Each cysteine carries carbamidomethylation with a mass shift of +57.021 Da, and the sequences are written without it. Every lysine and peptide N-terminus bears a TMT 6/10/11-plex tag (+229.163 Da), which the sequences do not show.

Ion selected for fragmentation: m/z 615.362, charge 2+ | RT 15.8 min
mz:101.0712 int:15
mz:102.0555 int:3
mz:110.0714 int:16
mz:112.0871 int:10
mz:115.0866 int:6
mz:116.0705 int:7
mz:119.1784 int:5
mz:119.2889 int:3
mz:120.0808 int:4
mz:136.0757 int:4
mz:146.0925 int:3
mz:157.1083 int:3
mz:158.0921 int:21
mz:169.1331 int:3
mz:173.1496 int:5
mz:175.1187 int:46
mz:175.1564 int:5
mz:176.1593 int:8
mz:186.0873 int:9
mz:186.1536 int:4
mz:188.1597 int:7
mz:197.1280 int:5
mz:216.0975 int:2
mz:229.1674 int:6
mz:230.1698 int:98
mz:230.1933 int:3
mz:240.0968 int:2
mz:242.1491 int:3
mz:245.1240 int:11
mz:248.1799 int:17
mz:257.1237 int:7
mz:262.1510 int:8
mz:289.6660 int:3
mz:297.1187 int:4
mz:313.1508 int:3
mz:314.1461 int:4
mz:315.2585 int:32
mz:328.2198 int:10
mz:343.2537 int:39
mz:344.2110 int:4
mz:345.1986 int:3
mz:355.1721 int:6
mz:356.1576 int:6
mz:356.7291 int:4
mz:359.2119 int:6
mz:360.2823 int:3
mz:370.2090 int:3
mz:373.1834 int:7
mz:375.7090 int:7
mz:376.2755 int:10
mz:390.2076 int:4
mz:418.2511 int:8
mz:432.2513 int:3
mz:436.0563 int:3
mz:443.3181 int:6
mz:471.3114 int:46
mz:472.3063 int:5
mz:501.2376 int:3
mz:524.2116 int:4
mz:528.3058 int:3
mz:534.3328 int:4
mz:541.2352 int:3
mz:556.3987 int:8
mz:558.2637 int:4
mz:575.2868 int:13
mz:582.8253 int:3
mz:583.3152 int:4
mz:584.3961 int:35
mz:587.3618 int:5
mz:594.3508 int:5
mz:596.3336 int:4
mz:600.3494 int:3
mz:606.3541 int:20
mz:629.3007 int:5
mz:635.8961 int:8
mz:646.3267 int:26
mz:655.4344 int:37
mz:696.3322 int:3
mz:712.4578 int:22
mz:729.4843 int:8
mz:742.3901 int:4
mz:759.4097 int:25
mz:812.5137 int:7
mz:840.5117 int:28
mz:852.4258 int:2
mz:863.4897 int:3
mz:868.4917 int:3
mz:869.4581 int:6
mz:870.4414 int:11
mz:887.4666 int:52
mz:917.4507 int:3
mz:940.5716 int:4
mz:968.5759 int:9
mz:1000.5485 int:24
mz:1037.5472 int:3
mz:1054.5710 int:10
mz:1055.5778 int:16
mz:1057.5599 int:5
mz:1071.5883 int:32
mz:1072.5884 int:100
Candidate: LQLAGQQSR
How sure: very strong
Other possibilities: none in contention
Theoretical neutral mass: 1228.7091 Da
From protein: Integrin alpha 5 (Itga5, X2C5I8)
Position in protein: 882-890
Taxon: Gallus gallus
Observed mass: 1228.709 Da
Order taken from the database: none
Matched peaks:
ion	m/z
imm(Q)	101.07
imm(R-NH3)	112.09
y(1)-H2O	157.11
y(1)-NH3	158.09
y(1)	175.12
internal-GQ	186.09
internal-QS	216.10
intact tag	230.17
internal-QL	242.15
y(2)-NH3	245.12
internal-QQ	257.12
y(2)	262.15
internal-GQQ	314.15
a(1)	315.26
b(1)	343.25
internal-QLAG	370.21
y(3)-NH3	373.18
y(3)	390.21
a(2)	443.32
b(2)	471.31
y(4)-NH3	501.24
a(3)	556.40
y(5)-NH3	558.26
y(5)	575.29
b(3)	584.40
p-H2O^2	606.35
y(6)-NH3	629.30
y(6)	646.33
b(4)	655.43
b(5)	712.46
y(7)-NH3	742.39
y(7)	759.41
a(6)	812.51
b(6)	840.51
y(8)-H2O	869.46
y(8)-NH3	870.44
y(8)	887.47
a(7)	940.57
b(7)	968.58

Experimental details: organism=Gallus gallus. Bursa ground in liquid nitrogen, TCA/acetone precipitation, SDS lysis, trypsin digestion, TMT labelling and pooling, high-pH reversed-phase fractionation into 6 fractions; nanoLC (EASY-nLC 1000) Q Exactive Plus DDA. Recorded for this sample: strain: specific-pathogen-free chicken; material: bursa of Fabricius; fraction: 5. enzyme=trypsin. The measurements used Q Exactive Plus as the mass spectrometer and HCD for fragmentation.